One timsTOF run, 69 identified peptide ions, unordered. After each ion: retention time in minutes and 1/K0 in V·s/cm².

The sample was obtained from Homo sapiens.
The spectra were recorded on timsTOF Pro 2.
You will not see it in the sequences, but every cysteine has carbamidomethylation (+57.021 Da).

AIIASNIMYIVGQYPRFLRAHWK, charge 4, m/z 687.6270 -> 1/K0 0.879, RT 47.2 min
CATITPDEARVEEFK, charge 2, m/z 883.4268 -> 1/K0 1.059, RT 27.8 min
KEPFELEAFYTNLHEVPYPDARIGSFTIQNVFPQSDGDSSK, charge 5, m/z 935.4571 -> 1/K0 1.075, RT 46.3 min
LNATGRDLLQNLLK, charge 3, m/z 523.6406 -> 1/K0 0.758, RT 39.1 min
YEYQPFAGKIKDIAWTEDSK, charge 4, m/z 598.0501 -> 1/K0 0.869, RT 34.8 min
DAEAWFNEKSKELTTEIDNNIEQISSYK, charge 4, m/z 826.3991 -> 1/K0 0.959, RT 48.9 min
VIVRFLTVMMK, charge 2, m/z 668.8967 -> 1/K0 0.989, RT 39.4 min
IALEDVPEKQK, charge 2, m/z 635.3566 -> 1/K0 0.928, RT 23.0 min
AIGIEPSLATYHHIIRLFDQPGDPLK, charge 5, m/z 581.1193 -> 1/K0 0.902, RT 42.4 min
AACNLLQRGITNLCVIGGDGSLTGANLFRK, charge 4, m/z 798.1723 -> 1/K0 1.037, RT 42.8 min
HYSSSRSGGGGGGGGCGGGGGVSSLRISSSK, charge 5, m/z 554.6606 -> 1/K0 0.859, RT 18.5 min
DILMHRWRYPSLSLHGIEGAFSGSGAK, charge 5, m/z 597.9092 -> 1/K0 0.875, RT 38.6 min
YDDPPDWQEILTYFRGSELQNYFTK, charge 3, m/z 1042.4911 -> 1/K0 1.024, RT 52.9 min
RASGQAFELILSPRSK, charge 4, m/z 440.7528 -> 1/K0 0.754, RT 30.8 min
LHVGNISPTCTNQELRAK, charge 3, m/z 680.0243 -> 1/K0 0.898, RT 24.3 min
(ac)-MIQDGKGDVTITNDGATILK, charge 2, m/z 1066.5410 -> 1/K0 1.272, RT 51.2 min
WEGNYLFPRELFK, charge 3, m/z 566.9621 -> 1/K0 0.844, RT 41.5 min
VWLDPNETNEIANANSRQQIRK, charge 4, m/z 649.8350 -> 1/K0 0.901, RT 27.9 min
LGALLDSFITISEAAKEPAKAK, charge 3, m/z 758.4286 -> 1/K0 1.024, RT 42.1 min
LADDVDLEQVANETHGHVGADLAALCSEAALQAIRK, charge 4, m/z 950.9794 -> 1/K0 1.109, RT 41.5 min
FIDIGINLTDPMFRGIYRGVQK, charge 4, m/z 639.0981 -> 1/K0 0.889, RT 44.0 min
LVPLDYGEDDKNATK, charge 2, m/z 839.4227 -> 1/K0 1.096, RT 26.5 min
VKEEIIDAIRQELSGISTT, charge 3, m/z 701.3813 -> 1/K0 0.855, RT 46.1 min
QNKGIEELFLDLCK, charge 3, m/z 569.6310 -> 1/K0 0.808, RT 41.7 min
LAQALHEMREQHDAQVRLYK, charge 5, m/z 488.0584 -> 1/K0 0.805, RT 23.4 min
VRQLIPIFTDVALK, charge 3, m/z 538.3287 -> 1/K0 0.748, RT 41.6 min
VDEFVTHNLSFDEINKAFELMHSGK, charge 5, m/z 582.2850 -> 1/K0 0.848, RT 43.1 min
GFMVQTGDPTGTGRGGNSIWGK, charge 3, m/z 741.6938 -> 1/K0 0.869, RT 32.6 min
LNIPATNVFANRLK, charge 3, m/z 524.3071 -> 1/K0 0.803, RT 35.1 min
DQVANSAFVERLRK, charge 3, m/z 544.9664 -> 1/K0 0.771, RT 26.3 min
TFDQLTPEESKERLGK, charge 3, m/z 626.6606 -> 1/K0 0.848, RT 24.5 min
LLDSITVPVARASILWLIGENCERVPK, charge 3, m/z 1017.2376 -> 1/K0 1.210, RT 49.9 min
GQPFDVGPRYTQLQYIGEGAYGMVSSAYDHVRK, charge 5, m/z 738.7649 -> 1/K0 0.935, RT 43.2 min
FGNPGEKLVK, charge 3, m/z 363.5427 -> 1/K0 0.710, RT 21.8 min
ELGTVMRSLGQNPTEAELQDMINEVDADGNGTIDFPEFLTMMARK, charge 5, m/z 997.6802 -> 1/K0 1.125, RT 55.3 min
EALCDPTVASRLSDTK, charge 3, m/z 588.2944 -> 1/K0 0.865, RT 26.9 min
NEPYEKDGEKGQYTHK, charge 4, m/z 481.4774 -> 1/K0 0.715, RT 13.8 min
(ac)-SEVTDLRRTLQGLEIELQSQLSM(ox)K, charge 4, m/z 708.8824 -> 1/K0 0.896, RT 49.7 min
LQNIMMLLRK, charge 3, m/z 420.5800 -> 1/K0 0.711, RT 37.0 min
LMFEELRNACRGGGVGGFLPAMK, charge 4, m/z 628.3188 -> 1/K0 0.897, RT 39.3 min
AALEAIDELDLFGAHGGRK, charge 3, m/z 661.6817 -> 1/K0 0.899, RT 38.6 min
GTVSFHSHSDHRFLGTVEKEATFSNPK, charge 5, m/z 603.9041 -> 1/K0 0.879, RT 26.1 min
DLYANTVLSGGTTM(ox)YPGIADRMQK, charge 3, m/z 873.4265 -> 1/K0 0.977, RT 35.9 min
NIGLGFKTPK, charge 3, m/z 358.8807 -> 1/K0 0.716, RT 27.1 min
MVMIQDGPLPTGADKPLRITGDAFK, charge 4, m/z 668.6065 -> 1/K0 0.914, RT 36.8 min
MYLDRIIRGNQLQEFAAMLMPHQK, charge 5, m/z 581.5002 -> 1/K0 0.862, RT 46.8 min
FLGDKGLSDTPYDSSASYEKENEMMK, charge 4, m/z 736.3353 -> 1/K0 0.953, RT 30.9 min
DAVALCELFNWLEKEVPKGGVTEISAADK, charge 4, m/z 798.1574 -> 1/K0 0.894, RT 54.4 min
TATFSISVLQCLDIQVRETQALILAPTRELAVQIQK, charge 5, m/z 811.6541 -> 1/K0 0.966, RT 56.2 min
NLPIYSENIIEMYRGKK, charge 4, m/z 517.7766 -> 1/K0 0.755, RT 36.0 min
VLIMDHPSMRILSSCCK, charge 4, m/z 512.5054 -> 1/K0 0.821, RT 31.4 min
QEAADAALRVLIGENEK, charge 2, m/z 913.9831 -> 1/K0 1.121, RT 37.0 min
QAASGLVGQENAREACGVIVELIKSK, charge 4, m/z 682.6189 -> 1/K0 0.950, RT 39.8 min
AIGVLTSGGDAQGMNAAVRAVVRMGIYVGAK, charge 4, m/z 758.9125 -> 1/K0 0.986, RT 45.8 min
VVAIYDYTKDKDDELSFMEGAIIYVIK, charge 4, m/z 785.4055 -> 1/K0 0.992, RT 50.6 min
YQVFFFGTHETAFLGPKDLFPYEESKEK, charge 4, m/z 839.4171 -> 1/K0 1.039, RT 42.8 min
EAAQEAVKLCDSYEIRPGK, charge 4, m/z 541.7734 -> 1/K0 0.816, RT 27.2 min
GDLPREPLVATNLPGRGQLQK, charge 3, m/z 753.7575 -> 1/K0 0.991, RT 29.6 min
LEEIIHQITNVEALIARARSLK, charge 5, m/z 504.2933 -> 1/K0 0.796, RT 45.5 min
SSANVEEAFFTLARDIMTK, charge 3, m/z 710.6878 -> 1/K0 0.931, RT 54.5 min
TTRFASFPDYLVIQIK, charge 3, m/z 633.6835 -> 1/K0 0.875, RT 42.6 min
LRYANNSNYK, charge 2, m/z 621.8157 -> 1/K0 0.875, RT 16.2 min
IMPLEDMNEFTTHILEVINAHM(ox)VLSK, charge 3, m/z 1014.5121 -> 1/K0 1.171, RT 54.4 min
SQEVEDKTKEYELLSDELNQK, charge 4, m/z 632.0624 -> 1/K0 0.866, RT 31.5 min
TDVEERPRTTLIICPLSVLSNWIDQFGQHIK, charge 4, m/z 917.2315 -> 1/K0 1.041, RT 56.2 min
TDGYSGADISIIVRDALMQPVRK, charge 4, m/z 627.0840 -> 1/K0 0.865, RT 43.7 min
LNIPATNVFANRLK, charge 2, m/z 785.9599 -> 1/K0 1.071, RT 35.1 min
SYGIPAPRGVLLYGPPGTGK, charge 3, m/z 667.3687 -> 1/K0 0.856, RT 36.1 min
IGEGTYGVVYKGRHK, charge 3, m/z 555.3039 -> 1/K0 0.805, RT 19.3 min